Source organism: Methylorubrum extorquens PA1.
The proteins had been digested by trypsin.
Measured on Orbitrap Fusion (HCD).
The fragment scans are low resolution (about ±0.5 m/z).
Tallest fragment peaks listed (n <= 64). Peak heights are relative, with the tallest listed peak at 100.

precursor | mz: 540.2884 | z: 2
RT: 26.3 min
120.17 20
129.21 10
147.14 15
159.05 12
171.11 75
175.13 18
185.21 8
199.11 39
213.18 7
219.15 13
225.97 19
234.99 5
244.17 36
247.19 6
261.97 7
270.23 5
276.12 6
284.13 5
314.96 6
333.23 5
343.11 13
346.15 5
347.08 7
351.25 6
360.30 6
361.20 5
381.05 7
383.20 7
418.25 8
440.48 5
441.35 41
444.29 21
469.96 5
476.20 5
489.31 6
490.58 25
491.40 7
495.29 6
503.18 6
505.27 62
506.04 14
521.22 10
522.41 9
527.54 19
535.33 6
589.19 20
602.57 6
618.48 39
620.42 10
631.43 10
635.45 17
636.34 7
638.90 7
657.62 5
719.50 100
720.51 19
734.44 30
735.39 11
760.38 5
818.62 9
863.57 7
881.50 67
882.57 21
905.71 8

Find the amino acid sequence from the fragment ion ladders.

The precursor m/z of 540.2884 at charge 2+ translates to a neutral mass of 1078.562 Da.

Reading from the C-terminal end, the y series starts at water plus a proton (19.018):
y2 276.12: +257.10 = a gap that fits A + W, or C(+57.02) + P, or E + K/Q, or R + T (order open)
y4 418.25: +142.13 = perhaps A + A
y5 505.27: +87.02 = S
y6 618.48: +113.21 = L/I
y7 719.50: +101.02 = T
y8 818.62: +99.12 = V
Beyond the last y ion, up to the whole peptide (MH+): 260.95 = a gap that fits C(+57.02) + T, or F + N, or M(+15.99) + N (order open)

Sequence with mass gaps: (260.95 Da)VTLS(142.13 Da)(257.10 Da). L is written for L/I.

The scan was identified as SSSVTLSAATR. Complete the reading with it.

260.95: SSS, 261.096 by calculation
142.13: AA, 142.074 by calculation
257.10: TR, 257.149 by calculation
Calculated mass 1078.562 Da; observed 1078.562 Da.

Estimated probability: 0.99
Interpreted peaks: 147.14 a2; 175.13 b2 or y1; 244.17 b3-H2O; 276.12 y2; 333.23 a4; 343.11 b4-H2O; 360.30 y7 2+; 361.20 b4; 418.25 y4; 444.29 b5-H2O; 505.27 y5; 618.48 y6; 719.50 y7; 720.51 y7 13C; 818.62 y8